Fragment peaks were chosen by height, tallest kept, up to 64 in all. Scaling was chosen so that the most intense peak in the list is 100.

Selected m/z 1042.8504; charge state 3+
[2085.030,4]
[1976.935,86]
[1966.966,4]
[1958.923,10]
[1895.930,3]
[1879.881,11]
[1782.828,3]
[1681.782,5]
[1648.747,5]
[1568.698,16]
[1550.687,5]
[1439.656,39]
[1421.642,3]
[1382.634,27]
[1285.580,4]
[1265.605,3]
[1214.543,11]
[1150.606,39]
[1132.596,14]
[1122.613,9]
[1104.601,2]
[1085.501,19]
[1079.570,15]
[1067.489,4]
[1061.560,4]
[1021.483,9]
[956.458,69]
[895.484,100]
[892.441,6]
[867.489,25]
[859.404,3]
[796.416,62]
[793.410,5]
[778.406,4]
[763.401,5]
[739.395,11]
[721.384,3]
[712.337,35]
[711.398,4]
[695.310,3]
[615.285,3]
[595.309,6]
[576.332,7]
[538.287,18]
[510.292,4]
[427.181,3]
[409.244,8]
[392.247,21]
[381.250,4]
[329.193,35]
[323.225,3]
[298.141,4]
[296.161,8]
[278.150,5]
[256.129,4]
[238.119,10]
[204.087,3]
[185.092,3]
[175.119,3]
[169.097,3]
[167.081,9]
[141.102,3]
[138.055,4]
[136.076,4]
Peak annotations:
895.484: b6
1976.935: y20
956.458: y10
796.416: b5
1150.606: b9
1439.656: y15
329.193: y3
712.337: y8
1382.634: y14
867.489: a6
392.247: b1
1085.501: y11
538.287: internal PPTLE
1568.698: y16
1079.570: b8
1132.596: b9-H2O
1879.881: y19
739.395: b4
1214.543: y12
1958.923: y20-H2O
238.119: internal PSA-H2O
167.081: internal PS-H2O
1122.613: a9
296.161: internal PPT
409.244: internal PPTL
576.332: b3
595.309: internal PPTLEG
278.150: internal PPT-H2O
1681.782: y17
1550.687: y16-H2O
1285.580: y13
1067.489: y11-H2O
1061.560: b8-H2O
136.076: Y immonium
778.406: b5-H2O
298.141: internal PAE
256.129: internal PSA
711.398: a4
721.384: b4-H2O
169.097: internal AP
859.404: y9
1782.828: y18
695.310: y8-NH3
1421.642: y15-H2O
175.119: y1
615.285: y7
141.102: internal AP-CO
427.181: internal PAEE
185.092: internal PS
Best candidate: [TMTpro]-SPSYGVPSAPPTLEGPAEEPFPGGGDGPR (prob. 99%)
Calculated monoisotopic mass: 3125.5266 Da
Error: +0.9 ppm
Matched intensity: 93%
Bond coverage: 22 of 28
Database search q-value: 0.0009

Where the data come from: Sample source (organism): Rattus norvegicus. Recorded for this sample: material: hippocampus; time: aged (70 weeks old at start); tmt mix: ethanol gavage and water gavage rats; fraction: 15. Proteins were subjected to digestion with trypsin. Instrument | Q Exactive HF.